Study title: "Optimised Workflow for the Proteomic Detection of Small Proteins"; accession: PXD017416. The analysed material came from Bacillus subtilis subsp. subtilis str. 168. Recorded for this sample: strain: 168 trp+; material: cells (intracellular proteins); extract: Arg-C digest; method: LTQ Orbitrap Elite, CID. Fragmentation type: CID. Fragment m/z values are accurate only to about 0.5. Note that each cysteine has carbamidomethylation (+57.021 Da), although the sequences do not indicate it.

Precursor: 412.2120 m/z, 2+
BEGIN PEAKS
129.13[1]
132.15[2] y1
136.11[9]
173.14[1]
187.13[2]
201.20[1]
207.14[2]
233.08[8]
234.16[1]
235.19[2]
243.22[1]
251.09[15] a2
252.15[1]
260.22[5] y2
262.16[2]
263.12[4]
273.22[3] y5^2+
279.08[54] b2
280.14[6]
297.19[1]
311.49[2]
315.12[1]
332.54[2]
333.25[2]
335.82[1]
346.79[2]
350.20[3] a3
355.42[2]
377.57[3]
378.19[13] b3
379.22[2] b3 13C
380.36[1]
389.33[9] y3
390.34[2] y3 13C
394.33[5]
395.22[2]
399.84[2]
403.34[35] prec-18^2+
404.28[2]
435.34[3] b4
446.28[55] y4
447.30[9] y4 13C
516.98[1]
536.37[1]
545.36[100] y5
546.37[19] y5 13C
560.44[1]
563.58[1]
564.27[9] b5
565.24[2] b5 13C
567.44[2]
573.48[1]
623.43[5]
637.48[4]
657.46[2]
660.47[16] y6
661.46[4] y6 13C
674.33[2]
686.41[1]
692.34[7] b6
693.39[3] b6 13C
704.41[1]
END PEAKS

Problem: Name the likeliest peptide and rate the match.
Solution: YDVGEKL (0.99)

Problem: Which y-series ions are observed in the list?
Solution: y1, y2, y3, y4, y5 and y6.